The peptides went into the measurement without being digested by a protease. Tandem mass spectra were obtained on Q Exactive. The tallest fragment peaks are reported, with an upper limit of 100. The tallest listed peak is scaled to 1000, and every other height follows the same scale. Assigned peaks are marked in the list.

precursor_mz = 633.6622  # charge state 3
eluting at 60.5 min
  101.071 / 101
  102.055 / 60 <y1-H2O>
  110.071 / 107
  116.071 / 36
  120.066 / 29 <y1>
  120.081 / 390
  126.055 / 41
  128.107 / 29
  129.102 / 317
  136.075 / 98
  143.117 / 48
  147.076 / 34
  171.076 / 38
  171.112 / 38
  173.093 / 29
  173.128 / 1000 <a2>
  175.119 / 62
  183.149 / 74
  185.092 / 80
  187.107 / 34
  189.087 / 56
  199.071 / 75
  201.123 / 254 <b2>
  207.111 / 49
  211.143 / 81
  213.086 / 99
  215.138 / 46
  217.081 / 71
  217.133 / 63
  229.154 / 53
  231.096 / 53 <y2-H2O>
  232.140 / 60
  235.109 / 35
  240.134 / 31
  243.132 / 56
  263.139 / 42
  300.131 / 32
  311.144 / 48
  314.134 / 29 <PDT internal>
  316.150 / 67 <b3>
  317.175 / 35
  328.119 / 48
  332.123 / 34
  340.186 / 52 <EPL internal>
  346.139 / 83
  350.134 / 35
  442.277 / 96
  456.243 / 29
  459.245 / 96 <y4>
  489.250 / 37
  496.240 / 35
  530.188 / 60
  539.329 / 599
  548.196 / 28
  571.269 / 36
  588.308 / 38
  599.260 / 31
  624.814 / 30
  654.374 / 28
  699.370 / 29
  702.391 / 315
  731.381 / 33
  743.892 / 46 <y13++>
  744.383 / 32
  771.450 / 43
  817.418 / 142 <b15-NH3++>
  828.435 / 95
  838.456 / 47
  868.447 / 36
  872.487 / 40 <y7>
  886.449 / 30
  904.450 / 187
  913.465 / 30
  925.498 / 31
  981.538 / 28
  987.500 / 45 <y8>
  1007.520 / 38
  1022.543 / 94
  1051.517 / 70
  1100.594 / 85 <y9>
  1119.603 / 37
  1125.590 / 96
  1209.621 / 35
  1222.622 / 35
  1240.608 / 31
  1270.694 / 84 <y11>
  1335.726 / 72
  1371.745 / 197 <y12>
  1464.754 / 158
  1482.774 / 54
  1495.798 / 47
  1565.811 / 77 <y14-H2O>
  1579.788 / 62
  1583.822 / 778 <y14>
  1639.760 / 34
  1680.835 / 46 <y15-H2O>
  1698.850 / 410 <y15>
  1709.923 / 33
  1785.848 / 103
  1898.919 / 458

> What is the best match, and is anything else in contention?
TVDPDTGIIDRKEPLET
Assignment confidence: 99%

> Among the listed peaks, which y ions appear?
y1, y4, y7, y8, y9, y11, y12, y13, y14 and y15.

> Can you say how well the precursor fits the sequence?
Compared with the calculated m/z (633.6617), the error amounts to +0.8 ppm.